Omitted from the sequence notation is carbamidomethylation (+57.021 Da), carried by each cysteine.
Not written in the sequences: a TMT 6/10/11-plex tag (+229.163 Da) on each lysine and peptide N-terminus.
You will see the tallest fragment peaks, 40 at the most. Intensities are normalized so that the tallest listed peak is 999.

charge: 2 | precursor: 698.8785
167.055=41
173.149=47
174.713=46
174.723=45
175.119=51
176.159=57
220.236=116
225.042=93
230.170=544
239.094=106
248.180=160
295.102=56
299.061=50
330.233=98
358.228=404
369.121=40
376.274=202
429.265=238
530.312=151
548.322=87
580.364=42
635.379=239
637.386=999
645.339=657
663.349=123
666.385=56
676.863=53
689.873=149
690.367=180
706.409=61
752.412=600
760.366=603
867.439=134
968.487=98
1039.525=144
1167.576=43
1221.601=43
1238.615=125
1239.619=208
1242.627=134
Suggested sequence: QASQ[Deamidated]DGFGK (confidence 98%)
Elemental formula: C55[13C]8H99N13[15N]2O20
Calculated monoisotopic mass: 1395.7400 Da
Share of listed intensity explained: 68%
Bond coverage: 6 of 8
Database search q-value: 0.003
Observed mass: 1395.742 Da
Peak identities:
- 230.170: whole tag
- 330.233: a1+
- 358.228: b1+
- 376.274: y1+
- 429.265: b2+
- 580.364: y3+
- 637.386: y4+
- 645.339: b4+
- 689.873: precursor-H2O++
- 690.367: precursor-NH3++
- 752.412: y5+
- 760.366: b5+
- 968.487: y7+
- 1039.525: y8+

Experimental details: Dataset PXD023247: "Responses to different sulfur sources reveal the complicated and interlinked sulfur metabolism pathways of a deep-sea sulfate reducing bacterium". Taxonomy: Oceanidesulfovibrio marinus. Sample details: run type: fraction series; strain: CS1; material: cells. The protease used was trypsin. Instrument: Q Exactive Plus (fragmentation by HCD).